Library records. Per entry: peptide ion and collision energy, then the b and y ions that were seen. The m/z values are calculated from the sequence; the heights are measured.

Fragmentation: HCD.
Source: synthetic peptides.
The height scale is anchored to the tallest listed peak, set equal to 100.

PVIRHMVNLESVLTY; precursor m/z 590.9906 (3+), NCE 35
182.081	100	y1
197.128	11	b2
283.129	72	y2
302.190	4	b5^2
367.710	11	b6^2
417.244	12	b7^2
466.314	5	b4
474.266	86	b8^2
530.808	54	b9^2
582.313	2	y5
595.329	74	b10^2
603.373	12	b5
638.845	88	b11^2
688.379	9	b12^2
734.413	9	b6
744.921	4	b13^2
833.481	16	b7
947.524	7	b8
1060.608	4	b9
1189.651	5	b10
1276.683	4	b11
1375.751	4	b12

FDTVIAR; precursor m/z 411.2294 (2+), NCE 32
175.119	37	y1
246.156	17	y2
263.103	35	b2
359.240	58	y3
364.150	7	b3
458.309	37	y4
559.356	100	y5
674.383	68	y6

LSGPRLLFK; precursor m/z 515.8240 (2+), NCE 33
147.113	66	y1
201.123	15	b2
294.181	45	y2
312.695	5	b6^2
369.237	2	b7^2
387.255	3	y6^2
407.265	7	y3
415.766	30	y7^2
459.282	45	y8^2
511.299	9	b5
520.349	2	y4
624.383	33	b6
676.450	2	y5
737.467	96	b7
773.503	11	y6
830.525	63	y7
884.535	80	b8
917.557	100	y8

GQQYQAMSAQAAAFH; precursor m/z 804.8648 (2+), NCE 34
156.077	100	y1
186.087	56	b2
303.145	60	y2
314.146	51	b3
358.180	5	y7^2
374.182	32	y3
445.219	27	y4
477.209	14	b4
516.257	27	y5
644.315	10	y6
715.352	12	y7
802.384	25	y8
933.425	21	y9
1004.462	28	y10
1132.520	9	y11
1295.584	7	y12

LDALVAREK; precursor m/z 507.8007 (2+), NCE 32
147.113	15	y1
229.118	64	b2
276.155	2	y2
300.155	67	b3
301.685	6	y5^2
358.227	7	y6^2
393.745	23	y7^2
413.239	6	b4
432.257	7	y3
451.259	18	y8^2
503.294	55	y4
602.362	100	y5
715.446	43	y6
739.446	2	b7
786.483	54	y7
868.489	3	b8
901.510	47	y8

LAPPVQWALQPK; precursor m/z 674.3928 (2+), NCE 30
185.128	2	b2
244.166	10	y2
533.806	4	y9^2
582.332	100	y10^2
742.425	2	y6
792.440	2	b7
870.483	1	y7
1066.604	5	y9
1163.657	3	y10

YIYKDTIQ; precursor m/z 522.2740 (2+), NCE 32
147.076	94	y1
260.160	7	y2
277.155	39	b2
604.330	22	y5
683.340	19	b5
767.393	100	y6
784.388	34	b6
880.477	19	y7
897.472	7	b7